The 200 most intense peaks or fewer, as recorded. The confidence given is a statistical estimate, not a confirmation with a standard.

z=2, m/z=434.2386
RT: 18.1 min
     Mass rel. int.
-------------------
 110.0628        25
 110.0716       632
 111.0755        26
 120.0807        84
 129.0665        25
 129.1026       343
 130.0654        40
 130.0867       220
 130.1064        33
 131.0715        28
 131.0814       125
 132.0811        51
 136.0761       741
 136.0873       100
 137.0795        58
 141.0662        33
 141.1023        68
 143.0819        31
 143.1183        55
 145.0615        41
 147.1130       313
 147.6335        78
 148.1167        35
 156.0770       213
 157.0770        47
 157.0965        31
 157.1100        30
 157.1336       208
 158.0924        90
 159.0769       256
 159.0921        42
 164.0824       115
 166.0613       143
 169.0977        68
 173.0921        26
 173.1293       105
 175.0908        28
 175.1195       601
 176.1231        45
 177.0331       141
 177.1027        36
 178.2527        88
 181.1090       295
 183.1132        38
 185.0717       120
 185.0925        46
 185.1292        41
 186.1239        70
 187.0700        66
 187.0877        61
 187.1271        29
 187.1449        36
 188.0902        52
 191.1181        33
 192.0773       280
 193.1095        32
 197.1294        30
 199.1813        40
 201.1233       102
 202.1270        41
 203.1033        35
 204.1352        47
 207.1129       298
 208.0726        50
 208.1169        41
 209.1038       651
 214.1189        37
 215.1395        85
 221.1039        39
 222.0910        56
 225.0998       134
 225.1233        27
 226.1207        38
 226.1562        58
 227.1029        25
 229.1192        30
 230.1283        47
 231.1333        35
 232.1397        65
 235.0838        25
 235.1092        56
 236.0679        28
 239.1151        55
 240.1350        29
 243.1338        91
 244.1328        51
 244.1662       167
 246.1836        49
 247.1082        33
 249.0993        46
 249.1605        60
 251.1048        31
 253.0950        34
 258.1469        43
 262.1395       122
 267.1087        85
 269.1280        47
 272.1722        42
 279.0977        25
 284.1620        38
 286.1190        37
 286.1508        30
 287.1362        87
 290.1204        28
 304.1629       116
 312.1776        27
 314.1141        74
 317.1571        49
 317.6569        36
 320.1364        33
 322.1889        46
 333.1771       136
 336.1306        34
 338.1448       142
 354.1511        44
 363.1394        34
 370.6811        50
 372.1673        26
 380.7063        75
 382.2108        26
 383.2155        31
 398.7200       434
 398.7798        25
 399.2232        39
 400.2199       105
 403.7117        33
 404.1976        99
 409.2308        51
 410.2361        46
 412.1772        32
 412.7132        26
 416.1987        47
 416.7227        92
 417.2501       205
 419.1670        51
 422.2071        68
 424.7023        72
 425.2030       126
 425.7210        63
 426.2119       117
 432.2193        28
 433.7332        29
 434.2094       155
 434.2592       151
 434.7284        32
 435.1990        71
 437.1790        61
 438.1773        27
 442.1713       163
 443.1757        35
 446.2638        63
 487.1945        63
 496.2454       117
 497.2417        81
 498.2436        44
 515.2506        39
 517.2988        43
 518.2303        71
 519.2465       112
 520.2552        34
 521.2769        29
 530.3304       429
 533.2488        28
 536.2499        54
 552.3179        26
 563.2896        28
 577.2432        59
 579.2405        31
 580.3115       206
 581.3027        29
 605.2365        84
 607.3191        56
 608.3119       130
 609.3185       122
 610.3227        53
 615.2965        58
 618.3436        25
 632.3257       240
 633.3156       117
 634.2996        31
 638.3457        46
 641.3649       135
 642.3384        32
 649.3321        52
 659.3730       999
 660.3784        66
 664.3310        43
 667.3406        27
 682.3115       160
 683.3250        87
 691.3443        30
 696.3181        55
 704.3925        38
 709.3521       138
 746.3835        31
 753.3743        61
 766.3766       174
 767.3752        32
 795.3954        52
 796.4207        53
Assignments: 659.37 (y5) | 209.10 (b2) | 110.07 (Imm-H) | 175.12 (y1) | 398.72 (y6++) | 530.33 (y4) | 181.11 (a2) | 417.25 (y3) | 338.14 (b3) | 641.36 (y5-H2O) | 304.16 (y2) | 400.22 (y3-NH3) | 158.09 (y1-NH3) | 287.14 (y2-NH3) | 660.38 (y5 13C) | 425.72 (p-NH3++) | 176.12 (y1 13C) | 399.22 (y6++ 13C) | 226.12 (b4++) | 320.14 (b3-H2O) | 157.11 (y1-H2O) | 286.15 (y2-H2O) | 111.08 (Imm-H 13C)
Best hit: AHEILER
Reliability: near certain, 98%
Theoretical neutral mass: 866.4610 Da
Matched intensity: 29%
Bond coverage: 6 of 6
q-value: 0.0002
Specificity: one end was not made by the enzyme
Stretches of unproven order: none

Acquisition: The sample was prepared from Moorella thermoacetica ATCC 39073. Sample conditions: strain: ATCC 39073. Digestion: trypsin. The instrument was Orbitrap Fusion Lumos, and the fragmentation method was HCD.